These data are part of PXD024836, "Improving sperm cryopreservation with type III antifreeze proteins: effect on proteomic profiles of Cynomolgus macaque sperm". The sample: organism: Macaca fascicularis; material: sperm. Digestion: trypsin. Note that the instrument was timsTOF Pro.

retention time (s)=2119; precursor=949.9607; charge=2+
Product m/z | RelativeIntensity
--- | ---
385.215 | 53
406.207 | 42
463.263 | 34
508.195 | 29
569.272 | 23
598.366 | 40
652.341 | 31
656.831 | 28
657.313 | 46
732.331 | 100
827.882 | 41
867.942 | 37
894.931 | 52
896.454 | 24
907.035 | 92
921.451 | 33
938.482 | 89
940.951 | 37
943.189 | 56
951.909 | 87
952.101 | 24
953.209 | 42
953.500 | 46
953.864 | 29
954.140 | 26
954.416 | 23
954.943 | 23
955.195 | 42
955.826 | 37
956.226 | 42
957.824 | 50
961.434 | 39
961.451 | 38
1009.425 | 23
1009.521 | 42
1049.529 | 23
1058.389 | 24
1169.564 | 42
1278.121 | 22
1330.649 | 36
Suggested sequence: IRDVLPEDAGTYYC[Carbamidomethyl]VK
Confidence: 90%
Modified residues: carbamidomethylation on C14
Chemical formula: C84H131N21O27S
Theoretical neutral mass: 1897.9244 Da
Cleavages seen: 6 of 15
Measured neutral mass: 1897.907 Da
Peak assignments: 406.21 -> y3; 569.27 -> y4; 732.33 -> y5; 961.43 -> y8; 385.22 -> b3; 938.48 -> b8; 1009.52 -> b9; 1330.65 -> b12; 921.45 -> b8-NH3; 657.31 -> b12-NH3++; 940.95 -> precursor-H2O++